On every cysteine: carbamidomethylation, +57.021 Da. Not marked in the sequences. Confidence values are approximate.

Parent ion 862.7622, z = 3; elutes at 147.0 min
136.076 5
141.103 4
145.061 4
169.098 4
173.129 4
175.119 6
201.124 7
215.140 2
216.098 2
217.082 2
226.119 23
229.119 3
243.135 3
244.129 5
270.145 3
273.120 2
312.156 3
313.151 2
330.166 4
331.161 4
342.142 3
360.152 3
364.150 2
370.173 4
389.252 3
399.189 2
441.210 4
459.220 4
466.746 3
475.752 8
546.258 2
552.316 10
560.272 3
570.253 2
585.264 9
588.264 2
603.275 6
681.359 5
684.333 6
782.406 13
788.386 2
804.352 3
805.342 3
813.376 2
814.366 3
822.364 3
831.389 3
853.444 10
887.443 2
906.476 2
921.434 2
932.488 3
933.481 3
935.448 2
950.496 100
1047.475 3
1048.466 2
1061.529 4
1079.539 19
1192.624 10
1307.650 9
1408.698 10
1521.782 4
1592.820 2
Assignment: (+43.01)-TVSGNTVEYALTDLEPATEYTLR
Confidence: 0.90
Monoisotopic mass: 2585.2497 Da | Precursor error: +5.8 ppm | Explained intensity: 89% | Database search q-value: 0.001 | From protein: Tenascin (TNC, P24821) | Taxon: Homo sapiens | Precursor neutral mass: 2585.265 Da | Residues whose order the peaks leave open: G4-T6, V7-E8, T21-L22
Explained peaks: y8 = 950.50, b2-18 = 226.12, y9 = 1079.54, y6 = 782.41, y4 = 552.32, y7 = 853.44, y12 = 1408.70, y10 = 1192.62, b6-18 = 585.26, y11 = 1307.65, y8^2 = 475.75, int(TV) = 201.12, b7-18 = 684.33, y1 = 175.12, b6 = 603.28, y5 = 681.36, immonium Y = 136.08, b2 = 244.13, b1 = 145.06, int(TVE) = 330.17, int(TV-28) = 173.13, b3 = 331.16, b4-18 = 370.17, int(PA) = 169.10, y13 = 1521.78, int(PA-28) = 141.10, y9-18 = 1061.53, y8-18^2 = 466.75, int(TVE-18) = 312.16, int(VE) = 229.12, int(PAT) = 270.15, int(SGNT) = 360.15, y3 = 389.25, b8 = 831.39, y8-18 = 932.49, int(LE) = 243.14, b8-17 = 814.37, b10-18 = 1047.48, b8-18 = 813.38, b3-18 = 313.15, int(TD) = 217.08, int(EPAT) = 399.19, int(EYA) = 364.15, b10-17 = 1048.47, int(GNT) = 273.12, int(LT) = 215.14, y14 = 1592.82, int(NT) = 216.10

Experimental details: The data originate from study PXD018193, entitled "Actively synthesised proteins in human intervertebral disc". Source organism: Homo sapiens. Recorded for this sample: material: annulus fibrosus; clinical group: adolescent idiopathic scoliosis (young, non-degenerated); treatment: ex vivo explant culture with heavy arginine and lysine in hypoxia (1% oxygen); time: 7 days; medium: arginine- and lysine-free alpha-MEM with 10% dialysed FBS, Arg6 and Lys4. Digest: trypsin. MS instrument: Orbitrap Fusion Lumos | fragmentation: HCD.